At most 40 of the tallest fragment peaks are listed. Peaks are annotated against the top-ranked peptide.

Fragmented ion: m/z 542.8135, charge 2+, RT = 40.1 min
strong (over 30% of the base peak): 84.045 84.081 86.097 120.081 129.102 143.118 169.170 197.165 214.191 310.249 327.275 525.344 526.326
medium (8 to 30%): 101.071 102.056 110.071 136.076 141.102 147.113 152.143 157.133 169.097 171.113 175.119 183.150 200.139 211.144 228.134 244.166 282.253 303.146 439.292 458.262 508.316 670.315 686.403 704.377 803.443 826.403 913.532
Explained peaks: immonium Q-NH3 at 84.05, immonium K-NH3 at 84.08, immonium L/I at 86.10, immonium Q at 101.07, y1-H2O+ at 129.10, a2+ at 141.10, y1+ at 147.11, b2+ at 169.10, y6+ at 704.38, y7+ at 803.44
Candidate: APLVVIC[Carbamidomethyl]QGK
Assignment confidence: likely
Other possibilities: -
Neutral mass: 1083.612 Da

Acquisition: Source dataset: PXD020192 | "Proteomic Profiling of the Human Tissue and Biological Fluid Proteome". Material from Homo sapiens was analysed. Sample conditions: material: medulla oblongata; clinical group: normal. The digest was prepared with trypsin. These are HCD spectra acquired on Q Exactive HF.